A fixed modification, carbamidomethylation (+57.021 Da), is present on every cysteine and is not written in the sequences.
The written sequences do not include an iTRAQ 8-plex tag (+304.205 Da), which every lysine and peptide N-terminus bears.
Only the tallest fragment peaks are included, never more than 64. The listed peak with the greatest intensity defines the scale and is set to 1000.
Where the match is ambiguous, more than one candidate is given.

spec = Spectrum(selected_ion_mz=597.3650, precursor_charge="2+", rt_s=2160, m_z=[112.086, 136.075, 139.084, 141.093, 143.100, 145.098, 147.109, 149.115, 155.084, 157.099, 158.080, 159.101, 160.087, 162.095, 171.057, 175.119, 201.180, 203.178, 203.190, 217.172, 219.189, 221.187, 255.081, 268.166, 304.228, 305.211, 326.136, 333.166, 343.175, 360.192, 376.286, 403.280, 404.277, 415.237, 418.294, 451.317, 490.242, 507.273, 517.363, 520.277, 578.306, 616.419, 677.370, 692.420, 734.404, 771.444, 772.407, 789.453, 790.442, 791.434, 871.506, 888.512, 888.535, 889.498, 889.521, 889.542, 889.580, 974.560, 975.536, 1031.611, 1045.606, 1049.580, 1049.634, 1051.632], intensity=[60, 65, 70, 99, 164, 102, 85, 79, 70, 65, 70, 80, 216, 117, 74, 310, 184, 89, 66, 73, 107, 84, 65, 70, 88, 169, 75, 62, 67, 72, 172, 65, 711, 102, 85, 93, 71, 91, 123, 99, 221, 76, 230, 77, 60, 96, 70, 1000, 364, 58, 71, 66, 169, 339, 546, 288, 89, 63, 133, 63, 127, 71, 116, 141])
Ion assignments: y(1) = 175.119, y(4) = 507.273, y(5) = 578.306, y(6) = 677.370, y(7) = 790.442, b(1) = 404.277, b(2) = 517.363, y(3)-NH3 = 343.175, y(4)-NH3 = 490.242, a(1) = 376.286, imm(R-NH3) = 112.086, tag ion = 305.211
Peptide: VLVAFGQR 99%
PTMs: only the fixed ones | Molecular formula: C48[13C]7H92N15[15N]O13 | Intensity explained: 28% | Organism: Mus musculus | Precursor neutral mass: 1192.715 Da | Order not fixed by the main ion series: F5-Q7

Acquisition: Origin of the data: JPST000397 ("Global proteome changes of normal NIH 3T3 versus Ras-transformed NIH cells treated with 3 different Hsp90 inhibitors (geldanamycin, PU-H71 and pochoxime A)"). Taxonomy: Mus musculus. Sample conditions: material: cultured fibroblast cells; time: 24 h treatment; medium: DMEM with 10% fetal bovine serum; mixed in run: normal NIH-3T3 and Ras-transformed NIH-3T3 cells treated with vehicle (DMSO), geldanamycin, PU-H71 or pochoxime A. For digestion, trypsin was used. The data come from TripleTOF 5600.